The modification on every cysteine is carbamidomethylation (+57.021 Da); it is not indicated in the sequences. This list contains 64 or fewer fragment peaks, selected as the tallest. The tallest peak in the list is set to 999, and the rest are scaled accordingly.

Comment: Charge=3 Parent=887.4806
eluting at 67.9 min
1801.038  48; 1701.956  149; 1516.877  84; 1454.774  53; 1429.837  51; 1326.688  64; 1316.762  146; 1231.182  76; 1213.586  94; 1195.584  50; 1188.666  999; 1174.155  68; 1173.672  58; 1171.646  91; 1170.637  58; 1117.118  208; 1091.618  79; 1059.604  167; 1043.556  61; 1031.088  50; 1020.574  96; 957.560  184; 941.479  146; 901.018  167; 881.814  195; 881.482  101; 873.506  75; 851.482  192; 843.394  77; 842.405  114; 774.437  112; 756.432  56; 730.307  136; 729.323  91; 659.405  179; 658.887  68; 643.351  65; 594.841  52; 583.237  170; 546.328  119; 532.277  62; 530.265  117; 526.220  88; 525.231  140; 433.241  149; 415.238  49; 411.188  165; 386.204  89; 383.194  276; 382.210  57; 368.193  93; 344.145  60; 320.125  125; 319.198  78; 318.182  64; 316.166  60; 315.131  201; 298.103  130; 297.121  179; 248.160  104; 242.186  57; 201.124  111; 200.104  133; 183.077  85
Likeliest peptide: QADIDGFLVGGASLKPAFVDIINATK
Reliability: 99%
PTMs: none | Elemental formula: C121H194N30O37 | Calculated mass: 2659.4221 Da | Matched intensity: 87% | Bonds covered: 21 of 25 | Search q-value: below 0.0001 | Protein: Triosephosphate isomerase (FUG_LOCUS103904, A0A2H3G528) | Measured neutral mass: 2659.420 Da | Stretches of unproven order: Q1-A2, G10-A12, T25-K26
Interpreted peaks: y11 = 1188.666, y22^2 = 1117.118, b3 = 315.131, parent-NH3^3 = 881.814, y17^2 = 851.482, y19^2 = 957.560, y6 = 659.405, b3-H2O = 297.121, b6-NH3 = 583.237, y18^2 = 901.018, y21^2 = 1059.604, b4-NH3 = 411.188, y4 = 433.241, y17 = 1701.956, b9-H2O = 941.479, y12 = 1316.762, b5-H2O = 525.231, b7-NH3 = 730.307, b2 = 200.104, b3-NH3 = 298.103, int(DGF) = 320.125, y5 = 546.328, int(PAFVD) = 530.265, b8-H2O = 842.405, y7 = 774.437, int(SL) = 201.124, y2 = 248.160, parent-H2O^3 = 881.482, y9 = 1020.574, b13-H2O = 1213.586, b7-H2O = 729.323, b5-NH3 = 526.220, b2-NH3 = 183.077, y14 = 1516.877, y10 = 1091.618, y3 = 319.198, b8-NH3 = 843.394, y24^2 = 1231.182, y8 = 873.506, y12^2 = 658.887, int(PAFVDI) = 643.351, int(GFL) = 318.182, int(PAF) = 316.166, int(DID) = 344.145, y23^2 = 1173.672, int(LK) = 242.186, y7-H2O = 756.432, b15-H2O = 1454.774, y11^2 = 594.841, y13 = 1429.837, y20^2 = 1031.088, int(PAFV) = 415.238, y18 = 1801.038

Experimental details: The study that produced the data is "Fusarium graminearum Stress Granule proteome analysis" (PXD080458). Source organism: Fusarium graminearum. Experimental condition: extract: stress granule-enriched fraction. Proteins were proteolysed with trypsin. Source instrument: Q Exactive.